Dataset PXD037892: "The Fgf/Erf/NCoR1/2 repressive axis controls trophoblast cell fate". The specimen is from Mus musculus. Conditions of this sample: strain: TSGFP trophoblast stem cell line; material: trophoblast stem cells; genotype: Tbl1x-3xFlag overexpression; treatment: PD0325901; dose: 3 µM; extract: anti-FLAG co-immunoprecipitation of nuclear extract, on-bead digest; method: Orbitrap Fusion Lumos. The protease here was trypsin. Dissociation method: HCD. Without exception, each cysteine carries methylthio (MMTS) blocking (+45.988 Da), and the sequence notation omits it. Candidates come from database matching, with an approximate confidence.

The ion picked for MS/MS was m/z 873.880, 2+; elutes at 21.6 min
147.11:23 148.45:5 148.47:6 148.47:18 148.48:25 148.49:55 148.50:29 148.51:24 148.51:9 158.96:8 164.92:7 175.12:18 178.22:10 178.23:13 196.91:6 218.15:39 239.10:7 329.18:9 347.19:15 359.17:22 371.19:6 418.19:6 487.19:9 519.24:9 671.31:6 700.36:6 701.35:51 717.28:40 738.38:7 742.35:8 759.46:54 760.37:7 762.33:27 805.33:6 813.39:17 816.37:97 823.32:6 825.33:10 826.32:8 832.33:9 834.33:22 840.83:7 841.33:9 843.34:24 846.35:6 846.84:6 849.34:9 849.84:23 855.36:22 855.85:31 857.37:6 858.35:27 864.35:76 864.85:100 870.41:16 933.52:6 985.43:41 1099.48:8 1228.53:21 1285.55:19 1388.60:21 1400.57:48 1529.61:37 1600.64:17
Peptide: DSRPSQAAGDNQ(deam)GDEAK
Assignment confidence: 98%
Modifications: deamidation on Q12; Calculated mass: 1745.7452 Da; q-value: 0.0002; Source protein: Thyroid hormone receptor-associated protein 3 (Thrap3, Q569Z6); Residues: 186-202; Observed mass: 1745.745 Da; Order taken from the database: S2-R3, P4-Q6
Ion assignments:
147.11 → y(1)
218.15 → y(2)
329.18 → y(3)-H2O
347.19 → y(3)
359.17 → b(3)
519.24 → y(5)
671.31 → b(6)
742.35 → b(7)
762.33 → y(7)
813.39 → b(8)
816.37 → y(16) 2+
870.41 → b(9)
985.43 → b(10)
1099.48 → b(11)
1228.53 → b(12)
1285.55 → b(13)
1388.60 → y(14)
1400.57 → b(14)
1529.61 → b(15)
1600.64 → b(16)